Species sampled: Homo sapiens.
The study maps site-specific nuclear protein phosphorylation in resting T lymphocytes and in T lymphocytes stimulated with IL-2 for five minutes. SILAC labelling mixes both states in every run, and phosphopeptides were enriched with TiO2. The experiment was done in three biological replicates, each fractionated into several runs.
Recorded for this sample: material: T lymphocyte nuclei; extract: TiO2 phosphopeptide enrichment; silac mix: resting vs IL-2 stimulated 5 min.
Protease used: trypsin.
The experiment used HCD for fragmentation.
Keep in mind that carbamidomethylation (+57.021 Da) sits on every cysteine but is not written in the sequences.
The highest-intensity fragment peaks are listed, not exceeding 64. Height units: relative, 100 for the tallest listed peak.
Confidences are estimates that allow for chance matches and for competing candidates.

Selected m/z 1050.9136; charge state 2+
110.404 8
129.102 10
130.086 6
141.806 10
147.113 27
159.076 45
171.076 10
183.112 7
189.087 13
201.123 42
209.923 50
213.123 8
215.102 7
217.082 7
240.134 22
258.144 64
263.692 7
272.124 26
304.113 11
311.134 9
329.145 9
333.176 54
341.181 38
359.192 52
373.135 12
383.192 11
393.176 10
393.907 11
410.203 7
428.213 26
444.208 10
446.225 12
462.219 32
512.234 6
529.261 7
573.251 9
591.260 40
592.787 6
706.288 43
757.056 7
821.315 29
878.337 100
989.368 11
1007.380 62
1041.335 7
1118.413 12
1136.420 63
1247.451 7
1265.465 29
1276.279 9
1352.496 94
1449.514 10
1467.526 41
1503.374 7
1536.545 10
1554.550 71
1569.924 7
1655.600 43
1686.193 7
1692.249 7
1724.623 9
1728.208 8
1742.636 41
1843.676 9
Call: TGVTSTSDSEEEGDDQ[+0.9840]EGEK
Assignment confidence: 0.99
Modified residues: deamidation on Q16; Elemental formula: C80H125N21O45; Precursor mass error: -0.6 ppm; Bond coverage: 17 of 19; Organism: Homo sapiens; Neutral mass: 2099.813 Da; Order not shown by the fragments: T1-G2, G18-E19
Peak labels:
110.404 8 unknown
129.102 10 y1-H2O
130.086 6 y1-NH3
141.806 10 unknown
147.113 27 y1
159.076 45 b2
171.076 10 int. TS-H2O
183.112 7 int. VT-H2O
189.087 13 int. TS
201.123 42 int. VT
209.923 50 unknown
213.123 8 unknown
215.102 7 unknown
217.082 7 int. SE
240.134 22 b3-H2O
258.144 64 b3
263.692 7 unknown
272.124 26 unknown
304.113 11 int. TSD
311.134 9 unknown
329.145 9 unknown
333.176 54 y3
341.181 38 b4-H2O
359.192 52 b4
373.135 12 unknown
383.192 11 unknown
393.176 10 unknown
393.907 11 unknown
410.203 7 unknown
428.213 26 b5-H2O
444.208 10 y4-H2O
446.225 12 b5
462.219 32 y4
512.234 6 unknown
529.261 7 b6-H2O
573.251 9 y5-H2O
591.260 40 y5
592.787 6 unknown
706.288 43 y6
757.056 7 unknown
821.315 29 y7
878.337 100 y8
989.368 11 y9-H2O
1007.380 62 y9
1041.335 7 unknown
1118.413 12 y10-H2O
1136.420 63 y10
1247.451 7 y11-H2O
1265.465 29 y11
1276.279 9 unknown
1352.496 94 y12
1449.514 10 y13-H2O
1467.526 41 y13
1503.374 7 unknown
1536.545 10 y14-H2O
1554.550 71 y14
1569.924 7 unknown
1655.600 43 y15
1686.193 7 unknown
1692.249 7 unknown
1724.623 9 y16-H2O
1728.208 8 unknown
1742.636 41 y16
1843.676 9 y17